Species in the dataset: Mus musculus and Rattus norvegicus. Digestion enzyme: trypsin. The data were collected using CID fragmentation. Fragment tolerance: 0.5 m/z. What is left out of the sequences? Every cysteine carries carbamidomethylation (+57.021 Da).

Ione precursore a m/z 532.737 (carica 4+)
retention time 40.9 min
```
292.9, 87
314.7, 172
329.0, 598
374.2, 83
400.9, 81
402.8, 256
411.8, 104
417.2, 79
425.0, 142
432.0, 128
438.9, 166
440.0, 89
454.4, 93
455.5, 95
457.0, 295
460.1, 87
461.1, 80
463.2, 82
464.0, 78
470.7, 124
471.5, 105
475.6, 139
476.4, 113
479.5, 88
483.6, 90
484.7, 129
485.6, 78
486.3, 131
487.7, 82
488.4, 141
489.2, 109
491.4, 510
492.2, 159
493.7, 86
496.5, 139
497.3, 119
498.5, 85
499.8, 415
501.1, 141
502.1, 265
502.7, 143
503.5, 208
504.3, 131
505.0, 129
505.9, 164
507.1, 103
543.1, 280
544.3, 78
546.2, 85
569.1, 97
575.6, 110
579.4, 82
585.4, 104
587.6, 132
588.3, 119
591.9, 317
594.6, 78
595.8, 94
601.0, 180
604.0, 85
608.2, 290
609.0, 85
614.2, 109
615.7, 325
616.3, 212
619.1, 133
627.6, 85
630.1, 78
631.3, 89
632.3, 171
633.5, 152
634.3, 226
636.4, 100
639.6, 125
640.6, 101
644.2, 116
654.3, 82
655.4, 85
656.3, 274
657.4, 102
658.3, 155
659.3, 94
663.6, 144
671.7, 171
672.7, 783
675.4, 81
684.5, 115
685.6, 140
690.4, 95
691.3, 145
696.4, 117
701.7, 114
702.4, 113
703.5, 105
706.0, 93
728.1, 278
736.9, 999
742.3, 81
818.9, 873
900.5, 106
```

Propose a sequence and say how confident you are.
  GHGGSFIQECREDYYPGR (99%)

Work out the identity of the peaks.
329.0 [y3 +PGR]; 655.4 [y5 +YY]; 608.2 [y9^2+]; 672.7 [y10^2+ +E]; 736.9 [y11^2+ +Q]; 543.1 [b6]; 656.3 [b7 +I]; 615.7 [b11^2+]; 818.9 [b14^2+ +EDY]; 900.5 [b15^2+ +Y]; 544.3 [b6 isotope]; 657.4 [b7 isotope]

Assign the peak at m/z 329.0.
You are looking at y3 at m/z 329.0, which corresponds to the last 3 residues (PGR), charge 1+.